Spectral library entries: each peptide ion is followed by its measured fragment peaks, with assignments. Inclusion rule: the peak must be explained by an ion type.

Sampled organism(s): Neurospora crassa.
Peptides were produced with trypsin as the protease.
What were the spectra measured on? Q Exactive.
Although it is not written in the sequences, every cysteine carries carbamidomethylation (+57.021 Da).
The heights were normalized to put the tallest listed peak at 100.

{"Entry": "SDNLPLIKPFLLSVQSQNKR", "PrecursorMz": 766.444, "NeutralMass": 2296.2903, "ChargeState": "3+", "data": {"101.072": [59, "Imm-Q"], "120.081": [27, "Imm-F"], "175.072": [13, "a2"], "175.119": [49, "y1"], "203.067": [50, "b2"], "299.100": [12, "b3-H2O"], "317.110": [89, "b3"], "324.229": [42, "internal-LPL"], "358.214": [19, "internal-PFL"], "402.199": [25, "a4"], "430.193": [16, "b4"], "632.350": [42, "y5"], "708.904": [21, "y12++"], "743.385": [13, "y6-NH3"], "760.408": [52, "y6"], "772.952": [18, "y13++"], "859.478": [22, "y7"], "934.560": [22, "y16++"], "946.509": [58, "y8"], "1059.593": [34, "y9"], "1416.800": [100, "y12"]}}
Conf.: 90%

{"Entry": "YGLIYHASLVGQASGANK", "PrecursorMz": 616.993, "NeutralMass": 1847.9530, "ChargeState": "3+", "data": {"101.072": [10, "Imm-Q"], "110.072": [26, "Imm-H"], "129.067": [8, "internal-GA"], "129.103": [37, "y1-H2O"], "130.087": [14, "y1-NH3"], "136.076": [100, "Imm-Y"], "147.113": [22, "y1"], "158.093": [6, "internal-GQ-CO"], "171.114": [5, "internal-GL"], "186.088": [11, "internal-GQ"], "193.098": [7, "a2"], "209.105": [11, "internal-HA"], "221.093": [20, "b2"], "244.130": [8, "y2-NH3"], "261.156": [22, "y2"], "301.130": [12, "internal-YH"], "332.193": [6, "y3"], "334.178": [12, "b3"], "372.170": [7, "internal-YHA"], "389.214": [14, "y4"], "476.248": [24, "y5"], "547.286": [28, "y6"], "658.316": [10, "y7-NH3"], "715.336": [6, "y8-NH3"], "732.361": [37, "y8"], "747.385": [6, "b6"], "818.422": [7, "b7"], "831.433": [11, "y9"], "887.446": [12, "b8-H2O"], "905.456": [16, "b8"], "1000.521": [9, "b9-H2O"], "1018.533": [7, "b9"], "1031.544": [6, "y11"], "1102.578": [7, "y12"]}}
Conf.: 99%

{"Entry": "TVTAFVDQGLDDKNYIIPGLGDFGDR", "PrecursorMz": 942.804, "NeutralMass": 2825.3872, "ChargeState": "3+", "data": {"101.072": [7, "Imm-Q"], "120.081": [18, "Imm-F"], "127.087": [3, "internal-PG-CO"], "136.076": [16, "Imm-Y"], "145.098": [3, "internal-TA-CO"], "155.082": [12, "internal-PG"], "173.093": [5, "internal-TA"], "173.129": [54, "a2"], "175.119": [24, "y1"], "201.124": [26, "b2"], "219.113": [3, "internal-AF"], "219.150": [3, "internal-FV-CO"], "247.145": [3, "internal-FV"], "268.166": [5, "internal-IPG"], "284.162": [10, "b3-H2O"], "301.115": [2, "internal-DQG"], "302.174": [8, "b3"], "320.160": [9, "internal-TAF"], "347.170": [3, "y3"], "355.198": [13, "b4-H2O"], "362.173": [3, "internal-FVD"], "373.208": [6, "b4"], "419.230": [3, "internal-VTAF"], "440.215": [6, "internal-PGLGD"], "467.226": [20, "y9++"], "494.237": [36, "y4"], "502.269": [8, "b5-H2O"], "520.280": [3, "b5"], "601.337": [3, "b6-H2O"], "609.263": [3, "y5"], "666.287": [16, "y6"], "779.372": [7, "y7"], "836.391": [18, "y8"], "915.439": [4, "y9-H2O"], "916.419": [5, "y9-NH3"], "919.455": [2, "b9"], "933.444": [100, "y9"], "1046.530": [19, "y10"], "1159.613": [7, "y11"]}}
Conf.: 99%

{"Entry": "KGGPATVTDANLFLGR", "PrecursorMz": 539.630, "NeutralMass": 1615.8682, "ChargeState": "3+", "data": {"112.087": [7, "Imm-R-NH3"], "120.081": [72, "Imm-F"], "158.093": [11, "y1-NH3"], "173.129": [8, "internal-TV-CO"], "175.119": [34, "y1"], "183.113": [5, "internal-TV-H2O"], "186.088": [9, "internal-AN"], "189.087": [6, "internal-TD-CO"], "201.124": [6, "internal-TV"], "215.114": [11, "y2-NH3"], "217.082": [12, "internal-TD"], "232.141": [27, "y2"], "233.165": [26, "internal-LF-CO"], "261.161": [21, "internal-LF"], "283.141": [8, "internal-GGPA"], "328.197": [8, "y3-NH3"], "345.225": [53, "y3"], "411.236": [14, "b5"], "492.294": [100, "y4"], "494.273": [32, "b6-H2O"], "512.284": [33, "b6"], "583.355": [7, "a7"], "593.340": [9, "b7-H2O"], "605.377": [32, "y5"], "611.354": [24, "b7"], "702.394": [11, "y6-NH3"], "719.422": [29, "y6"], "773.438": [14, "y7-NH3"], "790.458": [13, "y7"], "827.427": [21, "b9"], "888.452": [9, "y8-NH3"], "898.457": [8, "b10"], "905.486": [11, "y8"], "989.499": [8, "y9-NH3"], "1006.528": [7, "y9"], "1012.506": [17, "b11"]}}
Conf.: 99%